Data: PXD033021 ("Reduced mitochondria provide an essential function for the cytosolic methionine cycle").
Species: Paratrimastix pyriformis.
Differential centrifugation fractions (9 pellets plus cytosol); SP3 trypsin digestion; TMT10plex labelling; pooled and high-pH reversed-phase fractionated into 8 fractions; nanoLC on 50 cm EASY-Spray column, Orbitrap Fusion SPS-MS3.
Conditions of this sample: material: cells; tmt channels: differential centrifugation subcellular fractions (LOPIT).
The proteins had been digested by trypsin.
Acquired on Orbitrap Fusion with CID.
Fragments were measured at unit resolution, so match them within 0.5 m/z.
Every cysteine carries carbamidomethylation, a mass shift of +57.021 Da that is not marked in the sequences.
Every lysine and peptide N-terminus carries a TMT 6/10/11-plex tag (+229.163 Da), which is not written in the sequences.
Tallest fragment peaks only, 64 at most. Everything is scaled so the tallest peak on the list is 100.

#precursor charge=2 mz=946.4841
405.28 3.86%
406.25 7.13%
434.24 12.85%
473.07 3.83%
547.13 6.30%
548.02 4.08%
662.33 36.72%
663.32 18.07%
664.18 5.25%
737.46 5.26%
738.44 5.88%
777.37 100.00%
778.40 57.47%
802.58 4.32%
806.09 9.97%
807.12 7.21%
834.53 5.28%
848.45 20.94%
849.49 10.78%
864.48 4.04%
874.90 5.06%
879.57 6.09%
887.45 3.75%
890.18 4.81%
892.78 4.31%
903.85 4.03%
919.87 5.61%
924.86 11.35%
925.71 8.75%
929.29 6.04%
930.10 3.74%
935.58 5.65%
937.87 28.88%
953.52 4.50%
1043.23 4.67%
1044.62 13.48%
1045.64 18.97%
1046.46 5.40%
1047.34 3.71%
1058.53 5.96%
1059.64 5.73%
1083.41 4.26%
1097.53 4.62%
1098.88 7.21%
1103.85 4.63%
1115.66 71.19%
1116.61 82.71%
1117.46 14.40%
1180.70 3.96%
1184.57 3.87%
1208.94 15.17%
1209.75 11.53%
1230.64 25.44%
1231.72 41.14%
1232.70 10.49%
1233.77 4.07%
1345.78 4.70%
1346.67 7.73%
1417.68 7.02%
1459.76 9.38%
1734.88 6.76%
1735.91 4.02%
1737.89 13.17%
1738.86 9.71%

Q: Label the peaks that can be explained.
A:
y7: 834.53
y9: 1044.62
y11: 1230.64
y12: 1345.78
b2: 434.24
b4: 662.33
b6: 848.45
b8: 1058.53
b10-H2O: 1184.57
b12-NH3: 1417.68
a2: 406.25
y6 or b5: 777.37
y10 or b9: 1115.66
b4 M+1: 663.32
b6 M+1: 849.49

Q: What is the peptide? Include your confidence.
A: GFLDDAPLGSMTWPR
Probability correct: 99%
Could also be: n/a

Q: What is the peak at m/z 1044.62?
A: The signal at m/z 1044.62 corresponds to y9, namely the last 9 residues (PLGSMTWPR), charge 1+.

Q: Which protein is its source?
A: Narbonolide/10-deoxymethynolide synthase PikA1 (PAPYR_8948, A0ABQ8U9J5), residues 15254 to 15268.

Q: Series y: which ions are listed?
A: y7, y9, y11 and y12.

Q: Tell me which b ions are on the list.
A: b2, b4, b6 and b8.